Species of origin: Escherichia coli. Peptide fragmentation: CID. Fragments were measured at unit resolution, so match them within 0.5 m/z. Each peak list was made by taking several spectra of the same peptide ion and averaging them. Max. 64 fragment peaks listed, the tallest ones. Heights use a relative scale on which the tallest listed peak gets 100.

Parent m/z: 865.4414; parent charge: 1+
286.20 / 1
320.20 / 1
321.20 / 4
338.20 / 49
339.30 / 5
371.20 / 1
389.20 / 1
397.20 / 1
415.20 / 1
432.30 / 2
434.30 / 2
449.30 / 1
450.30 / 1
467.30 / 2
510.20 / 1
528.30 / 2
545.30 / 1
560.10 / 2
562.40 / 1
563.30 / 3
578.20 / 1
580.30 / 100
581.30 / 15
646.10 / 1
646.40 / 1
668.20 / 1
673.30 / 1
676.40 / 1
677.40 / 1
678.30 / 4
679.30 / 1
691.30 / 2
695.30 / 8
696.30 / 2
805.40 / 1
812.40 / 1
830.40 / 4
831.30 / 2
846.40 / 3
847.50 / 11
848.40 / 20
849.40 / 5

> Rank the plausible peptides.
LGDIEYR [almost certain]

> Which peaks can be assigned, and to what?
338.20: y2 | 580.30: y4 | 581.30: y4 M+1 | 691.30: b6 | 695.30: y5 | 696.30: y5 M+1 | 847.50: p-H2O | 848.40: p-NH3

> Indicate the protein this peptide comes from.
Autonomous glycyl radical cofactor (grcA, P68066), residues 49 to 55.